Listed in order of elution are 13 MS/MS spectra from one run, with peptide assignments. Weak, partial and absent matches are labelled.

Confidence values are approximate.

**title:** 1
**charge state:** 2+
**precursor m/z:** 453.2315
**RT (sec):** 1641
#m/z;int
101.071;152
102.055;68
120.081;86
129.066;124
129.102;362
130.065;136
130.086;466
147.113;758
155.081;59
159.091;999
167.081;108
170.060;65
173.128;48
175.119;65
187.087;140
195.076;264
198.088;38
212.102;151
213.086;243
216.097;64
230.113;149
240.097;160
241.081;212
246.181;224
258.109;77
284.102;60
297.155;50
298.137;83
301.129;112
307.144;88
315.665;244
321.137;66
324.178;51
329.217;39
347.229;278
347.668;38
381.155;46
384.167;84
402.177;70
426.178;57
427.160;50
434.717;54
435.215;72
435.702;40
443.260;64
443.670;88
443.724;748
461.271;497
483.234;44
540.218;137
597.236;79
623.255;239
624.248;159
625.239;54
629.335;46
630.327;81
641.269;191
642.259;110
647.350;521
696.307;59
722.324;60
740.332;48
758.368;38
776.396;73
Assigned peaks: 147.113 (y1) | 246.181 (y2) | 347.229 (y3) | 461.271 (y4) | 647.350 (y5) | 324.178 (y5(2+)) | 776.396 (y6) | 258.109 (b2) | 129.102 (y1-H2O) | 130.086 (y1-NH3) | 329.217 (y3-H2O) | 443.260 (y4-H2O) | 629.335 (y5-H2O) | 630.327 (y5-NH3) | 315.665 (y5-NH3(2+)) | 240.097 (b2-H2O) | 241.081 (b2-NH3) | 426.178 (b3-H2O) | 427.160 (b3-NH3) | 540.218 (b4-H2O) | 641.269 (b5-H2O) | 740.332 (b6-H2O) | 101.071 (a1) | 230.113 (a2) | 443.724 (p-H2O(2+)) | 198.088 (NT-H2O internal) | 216.097 (NT internal) | 301.129 (WN internal) | 384.167 (WNT-H2O internal) | 402.177 (WNT internal) | 102.055 (imm E) | 159.091 (imm W)
ID: QEWNTVK isolated at M+1, almost certain, 99%
Elemental formula: C40H61N11O13
Backbone bonds with an ion: 6 of 6
Residues the ladder does not order: none

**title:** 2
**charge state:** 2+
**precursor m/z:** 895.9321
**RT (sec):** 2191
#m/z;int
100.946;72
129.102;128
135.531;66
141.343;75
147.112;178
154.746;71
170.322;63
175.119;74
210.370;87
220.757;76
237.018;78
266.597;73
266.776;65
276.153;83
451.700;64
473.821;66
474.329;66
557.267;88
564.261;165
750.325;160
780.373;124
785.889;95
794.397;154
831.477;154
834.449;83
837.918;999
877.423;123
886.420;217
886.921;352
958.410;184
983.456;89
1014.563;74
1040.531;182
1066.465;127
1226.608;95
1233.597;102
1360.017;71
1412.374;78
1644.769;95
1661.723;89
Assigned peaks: 147.112 (y1) | 276.153 (y2) | 564.261 (y6) | 750.325 (y8) | 1233.597 (y13) | 794.397 (y16(2+)) | 837.918 (y17(2+)) | 557.267 (b5) | 1040.531 (b10) | 1226.608 (b12) | 129.102 (y1-H2O) | 785.889 (y16-NH3(2+)) | 886.420 (p-H2O(2+)) | 886.921 (p-NH3(2+))
ID: DSPTRPSSLVGESGGSEK isolated at M+1, highly likely, 90%
Elemental formula: C72H120N22O31
Backbone bonds with an ion: 7 of 17
Residues the ladder does not order: P3-R5, P6-V10, G11-E12, S13-S16

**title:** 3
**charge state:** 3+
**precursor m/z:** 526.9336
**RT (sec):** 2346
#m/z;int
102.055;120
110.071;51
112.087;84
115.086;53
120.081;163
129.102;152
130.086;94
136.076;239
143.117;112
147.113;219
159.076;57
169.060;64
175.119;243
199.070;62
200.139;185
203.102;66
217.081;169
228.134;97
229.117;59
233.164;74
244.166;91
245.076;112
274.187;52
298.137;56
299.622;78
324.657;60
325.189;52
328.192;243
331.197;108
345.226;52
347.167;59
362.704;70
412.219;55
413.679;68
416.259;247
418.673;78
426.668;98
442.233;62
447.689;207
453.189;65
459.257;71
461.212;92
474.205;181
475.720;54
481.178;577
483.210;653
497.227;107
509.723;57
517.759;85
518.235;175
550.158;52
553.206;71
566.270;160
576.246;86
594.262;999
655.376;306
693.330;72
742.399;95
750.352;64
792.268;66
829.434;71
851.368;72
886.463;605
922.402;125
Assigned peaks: 147.113 (y1) | 244.166 (y2) | 331.197 (y3) | 459.257 (y4) | 655.376 (y6) | 328.192 (y6(2+)) | 829.434 (y8) | 886.463 (y9) | 481.178 (b5) | 594.262 (b6) | 693.330 (b7) | 347.167 (b7(2+)) | 750.352 (b8) | 129.102 (y1-H2O) | 130.086 (y1-NH3) | 442.233 (y4-NH3) | 362.704 (y7-H2O(2+)) | 576.246 (b6-H2O) | 566.270 (a6) | 200.139 (NL-CO internal) | 228.134 (NL internal) | 325.189 (PVQ internal) | 412.219 (SPVQ internal) | 110.071 (imm H)
ID: HGN[+0.9840]GNLVGSSPVQSPK, more likely than not, 65% / HGNGN[+0.9840]LVGSSPVQSPK, less likely, 30%
These differ only in where the modification sits.

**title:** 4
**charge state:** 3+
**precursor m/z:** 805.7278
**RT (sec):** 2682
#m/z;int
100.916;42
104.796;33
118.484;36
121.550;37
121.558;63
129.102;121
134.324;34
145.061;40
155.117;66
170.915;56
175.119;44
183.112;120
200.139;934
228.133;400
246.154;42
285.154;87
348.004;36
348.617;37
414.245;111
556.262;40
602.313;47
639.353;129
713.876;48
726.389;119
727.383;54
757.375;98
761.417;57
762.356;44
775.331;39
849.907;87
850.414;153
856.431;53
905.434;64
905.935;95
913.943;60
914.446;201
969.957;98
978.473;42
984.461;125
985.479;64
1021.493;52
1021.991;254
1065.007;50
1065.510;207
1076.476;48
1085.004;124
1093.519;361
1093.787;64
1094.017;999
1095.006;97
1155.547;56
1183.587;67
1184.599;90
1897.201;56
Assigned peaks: 175.119 (y1) | 246.154 (y2) | 414.245 (y4) | 639.353 (y6) | 726.389 (y7) | 984.461 (y9) | 1183.587 (y11) | 849.907 (y16(2+)) | 913.943 (y17(2+)) | 1021.493 (y19(2+)) | 1065.007 (y20(2+)) | 1093.519 (y21(2+)) | 228.133 (b2) | 285.154 (b3) | 905.434 (y17-NH3(2+)) | 1085.004 (y21-NH3(2+)) | 200.139 (a2) | 145.061 (GS internal) | 850.414 (y16(2+)+i) | 905.935 (y17-NH3(2+)+i) | 914.446 (y17(2+)+i) | 1021.991 (y19(2+)+i) | 1065.510 (y20(2+)+i) | 1094.017 (y21(2+)+i) | 1184.599 (y11+i)
ID: NLGSSQQDASLEAKEESPQPAAR isolated at M+2, almost certain, 99%
Elemental formula: C98H161N31O40
Backbone bonds with an ion: 12 of 22
Residues the ladder does not order: N1-L2, S5-Q6, D8-E12, A13-K14, P18-Q19, P20-A21

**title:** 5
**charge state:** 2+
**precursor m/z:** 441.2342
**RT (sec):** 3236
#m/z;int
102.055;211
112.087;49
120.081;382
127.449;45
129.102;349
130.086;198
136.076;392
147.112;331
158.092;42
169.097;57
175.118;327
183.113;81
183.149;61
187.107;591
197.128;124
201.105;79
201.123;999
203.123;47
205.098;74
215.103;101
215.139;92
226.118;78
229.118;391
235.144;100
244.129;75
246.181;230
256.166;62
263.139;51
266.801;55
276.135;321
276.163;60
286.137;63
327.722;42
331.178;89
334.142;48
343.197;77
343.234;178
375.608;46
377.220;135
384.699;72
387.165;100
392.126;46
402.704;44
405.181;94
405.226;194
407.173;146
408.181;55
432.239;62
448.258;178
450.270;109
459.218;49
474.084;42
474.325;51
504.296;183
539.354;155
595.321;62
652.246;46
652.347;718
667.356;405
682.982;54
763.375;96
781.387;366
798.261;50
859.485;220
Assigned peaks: 147.112 (y1) | 246.181 (y2) | 377.220 (y3) | 448.258 (y4) | 595.321 (y5) | 652.347 (y6) | 781.387 (y7) | 229.118 (b2) | 286.137 (b3) | 129.102 (y1-H2O) | 130.086 (y1-NH3) | 763.375 (y7-H2O) | 201.123 (a2) | 205.098 (GF internal) | 276.135 (GFA internal) | 407.173 (GFAM internal) | 102.055 (imm E) | 120.081 (imm F)
ID: VEGFAMVK isolated at M+1, almost certain, 99%
Elemental formula: C40H65N9O11S
Backbone bonds with an ion: 7 of 7
Residues the ladder does not order: none

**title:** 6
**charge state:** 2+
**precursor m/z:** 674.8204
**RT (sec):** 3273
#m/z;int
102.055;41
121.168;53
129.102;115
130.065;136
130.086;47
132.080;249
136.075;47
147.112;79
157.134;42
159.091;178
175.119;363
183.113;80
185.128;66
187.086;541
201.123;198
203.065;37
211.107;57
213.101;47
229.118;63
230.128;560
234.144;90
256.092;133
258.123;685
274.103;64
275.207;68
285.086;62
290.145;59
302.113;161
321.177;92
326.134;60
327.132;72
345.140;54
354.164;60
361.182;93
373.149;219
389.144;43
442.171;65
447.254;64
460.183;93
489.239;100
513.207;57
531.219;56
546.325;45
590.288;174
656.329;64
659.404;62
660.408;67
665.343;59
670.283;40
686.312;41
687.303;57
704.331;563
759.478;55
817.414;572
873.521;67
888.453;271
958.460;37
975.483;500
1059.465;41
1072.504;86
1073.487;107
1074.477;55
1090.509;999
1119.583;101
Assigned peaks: 175.119 (y1) | 290.145 (y2) | 361.182 (y3) | 489.239 (y4) | 590.288 (y5) | 704.331 (y6) | 817.414 (y7) | 888.453 (y8) | 975.483 (y9) | 1090.509 (y10) | 258.123 (b2) | 373.149 (b3) | 460.183 (b4) | 531.219 (b5) | 687.303 (y6-NH3) | 958.460 (y9-NH3) | 1072.504 (y10-H2O) | 1073.487 (y10-NH3) | 442.171 (b4-H2O) | 513.207 (b5-H2O) | 230.128 (a2) | 157.134 (AL-CO internal) | 185.128 (AL internal) | 203.065 (DS internal) | 256.092 (DSA-H2O internal) | 274.103 (DSA internal) | 302.113 (WD internal) | 389.144 (WDS internal) | 159.091 (imm W)
ID: AWDSALNTQADR isolated at M+1, almost certain, 99%
Elemental formula: C56H86N18O21
Backbone bonds with an ion: 10 of 11
Residues the ladder does not order: A1-W2

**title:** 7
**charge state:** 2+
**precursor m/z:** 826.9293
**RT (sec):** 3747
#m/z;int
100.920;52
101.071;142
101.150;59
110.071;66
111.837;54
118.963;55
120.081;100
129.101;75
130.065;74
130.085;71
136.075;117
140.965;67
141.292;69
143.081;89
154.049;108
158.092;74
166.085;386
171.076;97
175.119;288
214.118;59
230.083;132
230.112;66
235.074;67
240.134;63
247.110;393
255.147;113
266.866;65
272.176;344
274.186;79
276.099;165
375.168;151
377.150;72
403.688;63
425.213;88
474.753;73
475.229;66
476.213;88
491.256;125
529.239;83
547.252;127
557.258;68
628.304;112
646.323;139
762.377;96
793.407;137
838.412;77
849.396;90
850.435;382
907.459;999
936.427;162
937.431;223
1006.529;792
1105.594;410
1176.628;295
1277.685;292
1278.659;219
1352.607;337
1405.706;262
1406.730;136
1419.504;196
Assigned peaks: 175.119 (y1) | 425.213 (y3) | 793.407 (y7) | 850.435 (y8) | 907.459 (y9) | 1006.529 (y10) | 1105.594 (y11) | 1176.628 (y12) | 1277.685 (y13) | 247.110 (b2) | 375.168 (b3) | 476.213 (b4) | 547.252 (b5) | 646.323 (b6) | 158.092 (y1-NH3) | 529.239 (b5-H2O) | 628.304 (b6-H2O) | 214.118 (VGG internal) | 230.112 (QT internal) | 276.099 (M[+15.9949]Q internal) | 377.150 (M[+15.9949]QT internal) | 101.071 (imm Q) | 136.075 (imm Y)
ID: VM[+15.9949]QTAVVGGPTGLSYR isolated at M+1, almost certain, 99%
Elemental formula: C71H118N20O23S
Backbone bonds with an ion: 10 of 15
Residues the ladder does not order: V1-M2, P10-L13, S14-Y15

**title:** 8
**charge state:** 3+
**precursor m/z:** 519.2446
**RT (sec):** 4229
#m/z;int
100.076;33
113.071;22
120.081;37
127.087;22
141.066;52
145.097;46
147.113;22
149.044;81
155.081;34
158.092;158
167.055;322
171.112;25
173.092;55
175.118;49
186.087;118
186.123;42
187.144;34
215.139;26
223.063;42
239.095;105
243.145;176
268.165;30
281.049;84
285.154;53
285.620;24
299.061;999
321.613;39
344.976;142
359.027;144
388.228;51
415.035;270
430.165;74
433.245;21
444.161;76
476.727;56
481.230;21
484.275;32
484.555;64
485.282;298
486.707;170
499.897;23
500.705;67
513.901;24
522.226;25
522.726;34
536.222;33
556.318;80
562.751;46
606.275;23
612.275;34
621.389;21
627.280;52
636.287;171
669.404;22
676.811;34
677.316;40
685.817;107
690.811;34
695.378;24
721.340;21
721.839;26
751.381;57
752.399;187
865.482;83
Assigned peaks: 175.118 (y1) | 388.228 (y4) | 485.282 (y5) | 243.145 (y5(2+)) | 556.318 (y6) | 669.404 (y7) | 562.751 (y12(2+)) | 636.287 (y13(2+)) | 685.817 (y14(2+)) | 721.340 (y15(2+)) | 481.230 (y15(3+)) | 186.087 (b2) | 285.154 (b3) | 627.280 (y13-H2O(2+)) | 676.811 (y14-H2O(2+)) | 677.316 (y14-NH3(2+)) | 158.092 (a2) | 120.081 (imm F) | 721.839 (y15(2+)+i)
ID: NAVFGDSSALAPGGVR with a calcium ion in place of two protons (+37.947 Da) (unlocalised), highly likely, 90%

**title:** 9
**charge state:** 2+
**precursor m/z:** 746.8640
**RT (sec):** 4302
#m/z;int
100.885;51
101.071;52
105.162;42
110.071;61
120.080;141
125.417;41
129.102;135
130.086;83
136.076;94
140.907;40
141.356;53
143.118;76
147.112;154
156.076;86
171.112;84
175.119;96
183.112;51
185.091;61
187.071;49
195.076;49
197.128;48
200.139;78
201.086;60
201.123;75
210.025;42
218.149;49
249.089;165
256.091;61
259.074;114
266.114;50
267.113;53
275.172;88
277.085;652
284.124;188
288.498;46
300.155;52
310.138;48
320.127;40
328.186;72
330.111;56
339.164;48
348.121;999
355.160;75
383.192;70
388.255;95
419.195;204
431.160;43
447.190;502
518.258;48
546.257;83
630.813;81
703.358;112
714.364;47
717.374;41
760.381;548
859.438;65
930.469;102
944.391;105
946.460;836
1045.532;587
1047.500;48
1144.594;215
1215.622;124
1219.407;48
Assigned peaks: 147.112 (y1) | 218.149 (y2) | 275.172 (y3) | 388.255 (y4) | 703.358 (y7) | 760.381 (y8) | 946.460 (y9) | 1045.532 (y10) | 1144.594 (y11) | 1215.622 (y12) | 277.085 (b2) | 348.121 (b3) | 447.190 (b4) | 546.257 (b5) | 129.102 (y1-H2O) | 130.086 (y1-NH3) | 200.139 (y2-H2O) | 201.123 (y2-NH3) | 259.074 (b2-H2O) | 284.124 (b3-CH4SO) | 330.111 (b3-H2O) | 383.192 (b4-CH4SO) | 249.089 (a2) | 320.127 (a3) | 419.195 (a4) | 714.364 (p-CH4SO(2+)) | 143.118 (AV-CO internal) | 171.112 (AV internal) | 187.071 (GE internal) | 201.086 (EA internal) | 300.155 (EAV internal)
ID: M[+15.9949]EAVVWGGEELGAK isolated at M+1, almost certain, 99%
Elemental formula: C65H102N16O22S
Backbone bonds with an ion: 10 of 13
Residues the ladder does not order: M1-E2, G8-E10

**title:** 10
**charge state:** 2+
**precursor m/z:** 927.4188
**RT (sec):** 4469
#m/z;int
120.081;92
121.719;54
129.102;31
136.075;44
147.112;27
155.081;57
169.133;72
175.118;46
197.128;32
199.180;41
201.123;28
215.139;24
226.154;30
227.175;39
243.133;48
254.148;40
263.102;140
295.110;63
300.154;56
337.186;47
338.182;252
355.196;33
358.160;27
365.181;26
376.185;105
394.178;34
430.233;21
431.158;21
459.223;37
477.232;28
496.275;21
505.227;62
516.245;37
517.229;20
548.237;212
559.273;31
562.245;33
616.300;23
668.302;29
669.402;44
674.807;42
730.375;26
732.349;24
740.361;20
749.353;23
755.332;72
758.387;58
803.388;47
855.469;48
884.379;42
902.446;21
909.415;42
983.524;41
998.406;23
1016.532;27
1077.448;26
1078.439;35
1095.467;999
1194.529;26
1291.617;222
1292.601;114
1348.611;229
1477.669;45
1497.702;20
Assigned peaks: 175.118 (y1) | 338.182 (y2) | 668.302 (y5) | 755.332 (y6) | 884.379 (y7) | 998.406 (y8) | 1095.467 (y9) | 548.237 (y9(2+)) | 1194.529 (y10) | 1348.611 (y12) | 674.807 (y12(2+)) | 1477.669 (y13) | 263.102 (b2) | 376.185 (b3) | 505.227 (b4) | 562.245 (b5) | 1077.448 (y9-H2O) | 1078.439 (y9-NH3) | 740.361 (b7-H2O) | 477.232 (a4) | 155.081 (GP internal) | 169.133 (PV-CO internal) | 197.128 (PV internal) | 215.139 (LE-CO internal) | 243.133 (LE internal) | 254.148 (GPV internal) | 300.154 (LEG internal) | 358.160 (DLE internal) | 120.081 (imm F) | 136.075 (imm Y)
ID: FDLEGPVPNESNTDYR isolated at M+1, almost certain, 99%
Elemental formula: C80H117N21O30
Backbone bonds with an ion: 12 of 15
Residues the ladder does not order: F1-D2, N12-D14

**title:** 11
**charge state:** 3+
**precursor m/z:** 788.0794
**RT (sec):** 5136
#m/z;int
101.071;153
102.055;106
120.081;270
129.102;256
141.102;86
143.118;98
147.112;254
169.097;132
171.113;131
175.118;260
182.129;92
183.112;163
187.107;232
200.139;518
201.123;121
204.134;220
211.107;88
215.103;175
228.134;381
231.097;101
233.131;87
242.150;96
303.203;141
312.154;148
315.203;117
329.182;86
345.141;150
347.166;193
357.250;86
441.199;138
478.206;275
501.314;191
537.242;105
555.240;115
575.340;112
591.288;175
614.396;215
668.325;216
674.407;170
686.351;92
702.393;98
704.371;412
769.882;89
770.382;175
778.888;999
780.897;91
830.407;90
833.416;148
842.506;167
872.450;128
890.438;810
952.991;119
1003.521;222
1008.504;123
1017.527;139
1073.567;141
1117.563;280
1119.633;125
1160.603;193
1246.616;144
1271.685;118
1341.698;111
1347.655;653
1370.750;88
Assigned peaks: 147.112 (y1) | 575.340 (y5) | 674.407 (y6) | 780.897 (y15(2+)) | 591.288 (b5) | 704.371 (b6) | 872.450 (b8) | 129.102 (y1-H2O) | 686.351 (b6-H2O) | 102.055 (imm E)
ID: MKTETLPALSDSDANLVVESLK isolated at M+1, highly likely, 90%
Elemental formula: C101H173N25O37S
Backbone bonds with an ion: 7 of 21
Residues the ladder does not order: M1-T5, L9-L16, V18-L21

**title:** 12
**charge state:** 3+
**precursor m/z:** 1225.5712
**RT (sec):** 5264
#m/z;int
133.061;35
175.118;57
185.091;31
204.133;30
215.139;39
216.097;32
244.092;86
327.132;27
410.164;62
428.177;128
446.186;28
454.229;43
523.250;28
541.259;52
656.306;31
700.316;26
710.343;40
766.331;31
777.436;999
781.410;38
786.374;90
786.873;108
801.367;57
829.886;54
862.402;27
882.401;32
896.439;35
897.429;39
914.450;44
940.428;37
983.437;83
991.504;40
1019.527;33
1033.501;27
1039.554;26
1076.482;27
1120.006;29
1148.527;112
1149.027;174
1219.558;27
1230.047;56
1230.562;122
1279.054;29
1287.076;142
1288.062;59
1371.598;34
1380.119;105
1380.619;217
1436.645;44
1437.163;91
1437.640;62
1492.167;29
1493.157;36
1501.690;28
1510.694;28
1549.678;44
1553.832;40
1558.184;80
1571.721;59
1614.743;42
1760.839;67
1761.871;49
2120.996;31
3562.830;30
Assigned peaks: 204.133 (y2) | 454.229 (y4) | 710.343 (y7) | 882.401 (y9) | 983.437 (y10) | 1571.721 (y16) | 786.374 (y16(2+)) | 829.886 (y17(2+)) | 1076.482 (y22(2+)) | 1120.006 (y23(2+)) | 1148.527 (y24(2+)) | 1230.047 (y25(2+)) | 1287.076 (y26(2+)) | 1380.119 (y27(2+)) | 1436.645 (y28(2+)) | 244.092 (b2) | 446.186 (b4) | 801.367 (b7) | 914.450 (b8) | 1371.598 (y27-NH3(2+)) | 1492.167 (y29-NH3(2+)) | 327.132 (b3-H2O) | 428.177 (b4-H2O) | 541.259 (b5-H2O) | 896.439 (b8-H2O) | 897.429 (b8-NH3) | 216.097 (a2) | 786.873 (y16(2+)+i) | 1149.027 (y24(2+)+i) | 1380.619 (y27(2+)+i)
ID: DQTTLNQLWNYGSSVSGYSPGPHSLTGDNAASYGK isolated at M+2, highly likely, 85% / anything else, less likely, 15%
Elemental formula: C159H234N44O57
Backbone bonds with an ion: 16 of 34
Residues the ladder does not order: D1-Q2, L5-Q7, S14-Y18, P20-L25, G27-D28, N29-A31, S32-Y33, G34-K35

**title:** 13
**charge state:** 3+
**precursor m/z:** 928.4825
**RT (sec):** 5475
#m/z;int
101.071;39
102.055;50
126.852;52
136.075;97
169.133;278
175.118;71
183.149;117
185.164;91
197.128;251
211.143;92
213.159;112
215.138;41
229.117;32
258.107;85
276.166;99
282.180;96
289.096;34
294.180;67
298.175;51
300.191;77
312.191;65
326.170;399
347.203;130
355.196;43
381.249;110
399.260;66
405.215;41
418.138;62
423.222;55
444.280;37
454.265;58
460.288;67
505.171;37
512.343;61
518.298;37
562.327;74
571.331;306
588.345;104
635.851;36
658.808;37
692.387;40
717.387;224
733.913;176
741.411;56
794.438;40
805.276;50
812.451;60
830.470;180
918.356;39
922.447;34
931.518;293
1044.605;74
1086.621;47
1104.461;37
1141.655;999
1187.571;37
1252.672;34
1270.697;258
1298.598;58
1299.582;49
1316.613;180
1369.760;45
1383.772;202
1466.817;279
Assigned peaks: 175.118 (y1) | 276.166 (y2) | 347.203 (y3) | 460.288 (y4) | 588.345 (y5) | 717.387 (y6) | 830.470 (y7) | 931.518 (y8) | 1044.605 (y9) | 1141.655 (y10) | 571.331 (y10(2+)) | 1270.697 (y11) | 635.851 (y11(2+)) | 1369.760 (y12) | 1466.817 (y13) | 733.913 (y13(2+)) | 213.159 (b2) | 300.191 (b3) | 399.260 (b4) | 512.343 (b5) | 741.411 (b7) | 812.451 (b8) | 1187.571 (b11) | 1316.613 (b12) | 562.327 (y10-H2O(2+)) | 282.180 (b3-H2O) | 381.249 (b4-H2O) | 794.438 (b8-H2O) | 1298.598 (b12-H2O) | 1299.582 (b12-NH3) | 185.164 (a2) | 169.133 (PV-CO internal) | 183.149 (PL-CO internal) | 197.128 (PV internal) | 211.143 (PL internal) | 215.138 (LT internal) | 229.117 (VE internal) | 258.107 (QE internal) | 289.096 (C[+57.0215]Q internal) | 294.180 (PLT-H2O internal) | 312.191 (PLT internal) | 326.170 (EPV internal) | 418.138 (C[+57.0215]QE internal) | 423.222 (PVEP internal) | 505.171 (SC[+57.0215]QE internal) | 101.071 (imm Q) | 102.055 (imm E)
ID: VLSVLNDASC[+57.0215]QEPVEPLTLEQIATR isolated at M+1, almost certain, 99%
Elemental formula: C119H200N32O42S
Backbone bonds with an ion: 20 of 24
Residues the ladder does not order: V1-L2, N6-D7, S9-Q11

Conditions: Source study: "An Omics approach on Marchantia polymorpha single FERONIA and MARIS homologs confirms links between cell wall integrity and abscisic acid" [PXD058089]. The sample comes from Marchantia polymorpha. Experimental condition: run type: fraction series; material: thallus with rhizoids; pooled conditions: Tak-1, Tak-2, Mpfer-1, Mpmri-1; extract: strong cation exchange fractionation; fraction: SCX fraction 6. Proteins were subjected to digestion with trypsin. Acquired on Q Exactive Plus with HCD.